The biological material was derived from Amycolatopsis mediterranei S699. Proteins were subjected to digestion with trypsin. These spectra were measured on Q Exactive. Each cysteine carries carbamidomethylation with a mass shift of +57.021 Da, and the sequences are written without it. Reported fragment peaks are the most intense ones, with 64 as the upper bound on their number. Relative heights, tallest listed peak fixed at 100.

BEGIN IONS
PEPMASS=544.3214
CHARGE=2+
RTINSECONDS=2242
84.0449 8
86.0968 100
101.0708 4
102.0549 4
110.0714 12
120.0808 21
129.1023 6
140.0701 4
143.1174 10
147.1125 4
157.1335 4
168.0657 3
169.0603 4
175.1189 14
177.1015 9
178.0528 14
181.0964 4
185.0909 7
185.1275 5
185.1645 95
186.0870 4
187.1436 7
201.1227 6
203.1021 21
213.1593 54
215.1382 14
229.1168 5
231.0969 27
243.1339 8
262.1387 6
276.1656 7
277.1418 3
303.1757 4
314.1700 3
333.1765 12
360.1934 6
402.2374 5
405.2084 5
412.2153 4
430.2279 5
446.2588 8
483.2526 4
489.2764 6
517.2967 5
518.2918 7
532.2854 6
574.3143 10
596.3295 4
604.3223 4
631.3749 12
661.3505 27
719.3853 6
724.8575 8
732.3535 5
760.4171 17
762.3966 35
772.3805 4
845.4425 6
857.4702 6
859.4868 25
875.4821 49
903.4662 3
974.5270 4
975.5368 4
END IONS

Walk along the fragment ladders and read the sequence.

A neutral mass of 1086.628 Da follows from the precursor at m/z 544.3214 with charge 2+.

y-ion series, C-terminus onward, starting at 19.018 (water plus a proton):
y1 147.1125: +128.0947 = K
y2 262.1387: +115.0262 = D
y3 333.1765: +71.0378 = A
y4 446.2588: +113.0823 = L/I
y5 517.2967: +71.0379 = A
y6 604.3223: +87.0256 = S
y7 661.3505: +57.0282 = G
y8 762.3966: +101.0461 = T
y9 875.4821: +113.0855 = L/I
The last y ion falls 212.15 short of MH+, which corresponds to a gap (could be L/I + V, in either order)

What the steps support is [212.15 Da]LTGSALADK; they leave the rest open. Mass does not tell L from I, so L stands for either.

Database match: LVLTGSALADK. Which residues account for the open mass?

212.15 = LV (calculated 212.152)
Calculated mass 1086.628 Da; observed 1086.628 Da.

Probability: 0.99
Fragment ions:
  86.0968 immonium L/I
  129.1023 y1-H2O
  147.1125 y1
  157.1335 internal-AL-CO
  185.1275 internal-AL
  185.1645 a2
  187.1436 internal-LT-CO
  213.1593 b2
  215.1382 internal-LT
  262.1387 y2
  333.1765 y3
  446.2588 y4
  517.2967 y5
  604.3223 y6
  661.3505 y7
  762.3966 y8
  857.4702 y9-H2O
  875.4821 y9
Probable co-eluting peptide: TEVELLETR, charge 2, m/z 545.29; its peaks: y1 175.1189, b2 231.0969, y2 276.1656, y3 405.2084, y4 518.2918, y5 631.3749, y6 760.4171, y7 859.4868